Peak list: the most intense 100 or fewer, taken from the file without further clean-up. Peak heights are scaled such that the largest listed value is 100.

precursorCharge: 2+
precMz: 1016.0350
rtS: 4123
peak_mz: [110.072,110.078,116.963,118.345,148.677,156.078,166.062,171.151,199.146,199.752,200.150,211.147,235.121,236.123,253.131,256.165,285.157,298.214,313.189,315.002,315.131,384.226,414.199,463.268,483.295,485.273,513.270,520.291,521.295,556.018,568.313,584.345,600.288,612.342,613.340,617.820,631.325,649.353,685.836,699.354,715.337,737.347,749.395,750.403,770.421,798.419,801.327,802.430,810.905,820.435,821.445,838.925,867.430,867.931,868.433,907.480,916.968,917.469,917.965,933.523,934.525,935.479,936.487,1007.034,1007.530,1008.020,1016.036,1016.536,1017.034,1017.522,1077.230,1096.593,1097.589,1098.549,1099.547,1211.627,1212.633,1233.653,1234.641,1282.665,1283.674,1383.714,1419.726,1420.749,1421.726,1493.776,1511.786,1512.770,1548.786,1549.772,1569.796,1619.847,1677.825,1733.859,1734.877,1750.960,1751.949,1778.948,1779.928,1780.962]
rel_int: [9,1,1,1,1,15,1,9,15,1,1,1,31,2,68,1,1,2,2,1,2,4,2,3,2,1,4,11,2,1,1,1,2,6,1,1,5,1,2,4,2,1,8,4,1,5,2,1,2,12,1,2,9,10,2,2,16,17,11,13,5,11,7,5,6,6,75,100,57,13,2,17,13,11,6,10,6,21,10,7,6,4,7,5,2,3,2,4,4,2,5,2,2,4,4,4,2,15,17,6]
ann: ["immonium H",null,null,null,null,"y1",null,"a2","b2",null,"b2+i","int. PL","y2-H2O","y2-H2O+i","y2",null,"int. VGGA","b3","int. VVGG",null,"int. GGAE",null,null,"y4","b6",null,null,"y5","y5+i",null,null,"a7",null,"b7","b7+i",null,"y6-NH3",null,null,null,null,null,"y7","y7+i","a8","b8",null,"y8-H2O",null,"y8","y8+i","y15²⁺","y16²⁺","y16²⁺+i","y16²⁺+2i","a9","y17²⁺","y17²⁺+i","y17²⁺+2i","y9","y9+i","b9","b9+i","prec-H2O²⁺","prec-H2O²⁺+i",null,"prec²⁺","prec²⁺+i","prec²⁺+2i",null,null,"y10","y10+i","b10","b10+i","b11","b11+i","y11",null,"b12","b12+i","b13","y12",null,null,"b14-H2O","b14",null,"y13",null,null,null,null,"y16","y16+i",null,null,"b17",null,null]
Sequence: VVVGGAEWHYIATQGPLPH
Estimated confidence: secure
Molecular formula: C95H139N25O25
Calculated monoisotopic mass: 2030.0374 Da
Protein: Tyrosine-protein phosphatase non-receptor type 14 (PTPN14, Q15678)
Protein positions: 970-988
Neutral mass: 2030.055 Da

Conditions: Origin (species): Homo sapiens. The fragments were produced by HCD.